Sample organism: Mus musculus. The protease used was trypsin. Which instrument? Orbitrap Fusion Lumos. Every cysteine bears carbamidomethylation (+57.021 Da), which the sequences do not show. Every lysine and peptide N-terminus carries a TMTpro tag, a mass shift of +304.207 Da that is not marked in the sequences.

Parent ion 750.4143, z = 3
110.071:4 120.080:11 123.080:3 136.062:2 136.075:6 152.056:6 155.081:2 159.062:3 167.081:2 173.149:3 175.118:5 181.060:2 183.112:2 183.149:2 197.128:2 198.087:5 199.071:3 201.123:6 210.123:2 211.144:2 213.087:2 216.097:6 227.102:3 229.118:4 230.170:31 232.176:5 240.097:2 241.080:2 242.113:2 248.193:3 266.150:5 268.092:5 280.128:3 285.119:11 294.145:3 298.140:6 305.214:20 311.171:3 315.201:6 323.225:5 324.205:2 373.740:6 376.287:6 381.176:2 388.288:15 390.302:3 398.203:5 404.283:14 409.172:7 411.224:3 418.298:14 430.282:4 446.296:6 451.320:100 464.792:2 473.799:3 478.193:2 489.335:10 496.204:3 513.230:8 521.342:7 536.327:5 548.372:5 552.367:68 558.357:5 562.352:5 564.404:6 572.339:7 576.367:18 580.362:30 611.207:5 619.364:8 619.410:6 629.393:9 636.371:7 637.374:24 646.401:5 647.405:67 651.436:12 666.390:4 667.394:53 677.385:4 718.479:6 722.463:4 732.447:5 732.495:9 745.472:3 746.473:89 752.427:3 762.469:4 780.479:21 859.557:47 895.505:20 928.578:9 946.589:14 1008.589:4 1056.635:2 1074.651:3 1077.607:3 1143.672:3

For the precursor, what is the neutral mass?
2248.221 Da, found by subtracting 1.00728 from the m/z and multiplying the difference by 3.

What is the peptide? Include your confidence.
LASAVLSQS(ph)LDLSEK [0.99]

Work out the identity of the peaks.
internal LS-H2O = 183.112, internal SQ-H2O = 198.087, internal LS = 201.123, internal SQ = 216.097, internal LD = 229.118, whole tag = 305.214, a(1)+ = 390.302, b(1)+ = 418.298, y(1)+ = 451.320, b(2)+ = 489.335, a(3)+ = 548.372, b(3)-H2O+ = 558.357, y(2)-H2O+ = 562.352, b(3)+ = 576.367, y(2)+ = 580.362, a(4)+ = 619.410, b(4)-H2O+ = 629.393, b(4)+ = 647.405, y(3)+ = 667.394, a(5)+ = 718.479, b(5)+ = 746.473, y(4)-H2O+ = 762.469, y(4)+ = 780.479, b(6)+ = 859.557, y(5)+ = 895.505, b(7)-H2O+ = 928.578, b(7)+ = 946.589, y(6)+ = 1008.589, b(8)-H2O+ = 1056.635, b(8)+ = 1074.651, y(7)-H3PO4+ = 1077.607, b(9)-H3PO4+ = 1143.672

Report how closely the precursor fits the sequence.
The deviation from the calculated m/z of 750.4144 is -0.1 ppm.

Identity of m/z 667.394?
The signal at m/z 667.394 corresponds to y(3)+, namely the last 3 residues (SEK), charge 1+.

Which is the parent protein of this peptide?
Unconventional myosin-IXb (Myo9b, Q9QY06), residues 1294 to 1308.

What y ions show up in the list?
y1, y2, y3, y4, y5 and y6.